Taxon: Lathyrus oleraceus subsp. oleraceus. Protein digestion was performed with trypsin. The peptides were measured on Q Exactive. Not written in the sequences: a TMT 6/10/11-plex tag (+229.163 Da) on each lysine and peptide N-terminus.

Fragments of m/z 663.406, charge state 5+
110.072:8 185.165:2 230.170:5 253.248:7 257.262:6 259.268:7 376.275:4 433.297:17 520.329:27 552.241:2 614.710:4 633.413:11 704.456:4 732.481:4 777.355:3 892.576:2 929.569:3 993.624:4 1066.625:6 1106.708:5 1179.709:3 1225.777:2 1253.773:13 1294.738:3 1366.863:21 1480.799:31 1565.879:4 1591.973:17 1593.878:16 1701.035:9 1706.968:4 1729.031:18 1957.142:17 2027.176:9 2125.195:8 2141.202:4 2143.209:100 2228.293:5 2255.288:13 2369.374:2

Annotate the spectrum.
y1 +K	376.28
y2 +G	433.30
y3 +S	520.33
y4 +L	633.41
y5 +V	732.48
b4	892.58
b5 +T	993.62
b6 +I	1106.71
b7 +F	1253.77
b8 +L	1366.86
b10 +PQ	1591.97
b11 +H	1729.03
b12+++ +I	614.71
b13 +D	1957.14
b15 +AD	2143.21
b17 +LI	2369.37
b15-H2O	2125.20
a7	1225.78
a11	1701.04
H immonium	110.07
tag ion	230.17

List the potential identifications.
AKPHTIFLPQHIDADLILVVLSGK
Probability correct: 0.99
Close rivals: none

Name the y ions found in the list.
y1, y2, y3, y4 and y5.